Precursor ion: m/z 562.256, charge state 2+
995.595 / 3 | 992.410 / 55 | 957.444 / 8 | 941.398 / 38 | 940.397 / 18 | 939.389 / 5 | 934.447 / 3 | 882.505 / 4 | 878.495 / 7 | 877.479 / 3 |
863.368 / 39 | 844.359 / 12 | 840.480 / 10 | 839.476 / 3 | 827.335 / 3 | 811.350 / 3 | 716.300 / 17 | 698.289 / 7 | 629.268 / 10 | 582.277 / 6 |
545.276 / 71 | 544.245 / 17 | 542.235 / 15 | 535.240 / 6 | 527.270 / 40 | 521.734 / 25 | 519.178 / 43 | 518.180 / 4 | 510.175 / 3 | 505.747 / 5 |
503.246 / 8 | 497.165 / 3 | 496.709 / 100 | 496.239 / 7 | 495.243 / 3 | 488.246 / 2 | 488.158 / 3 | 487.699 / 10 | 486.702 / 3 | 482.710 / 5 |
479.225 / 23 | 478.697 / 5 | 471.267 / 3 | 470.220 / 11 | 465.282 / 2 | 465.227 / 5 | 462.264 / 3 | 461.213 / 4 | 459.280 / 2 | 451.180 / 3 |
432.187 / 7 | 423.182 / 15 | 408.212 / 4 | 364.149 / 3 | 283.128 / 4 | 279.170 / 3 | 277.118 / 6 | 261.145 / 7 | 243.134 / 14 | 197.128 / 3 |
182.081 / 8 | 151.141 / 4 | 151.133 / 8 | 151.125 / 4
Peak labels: y2-H2O at 243.134 | y2 at 261.145 | int. FES at 364.149 | y3 at 408.212 | b7-H2O²⁺ at 423.182 | b7²⁺ at 432.187 | int. FESS at 451.180 | b8-H2O²⁺ at 487.699 | y4 at 495.243 | b8²⁺ at 496.709 | b4 at 542.235 | y5 at 582.277 | b5 at 629.268 | b6-H2O at 698.289 | b6 at 716.300 | b7 at 863.368 | b8 at 992.410
Proposed sequence: HQFESSFEL, firm, 99%
Modifications: none; Elemental formula: C51H70N12O17; Monoisotopic mass: 1122.4982 Da; Bond coverage: 5 of 8; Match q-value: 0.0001; From protein: Mitogen-activated protein kinase kinase kinase 5 (MAP3K5, Q99683); Residues: 444-452; Species: Homo sapiens; Neutral mass: 1122.497 Da

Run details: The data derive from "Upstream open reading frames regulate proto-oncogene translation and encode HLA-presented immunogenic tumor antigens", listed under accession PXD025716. The analysed material came from Homo sapiens. Sample details: material: CD34-enriched hematopoietic progenitor cells from mobilized blood; clinical group: benign (no hematological malignancy); extract: HLA class I peptides (W6/32 immunoaffinity); method: nano-LC-MS/MS, Orbitrap Fusion Lumos, CID, positive. Measurement was carried out with no protease digestion. Acquired with CID fragmentation.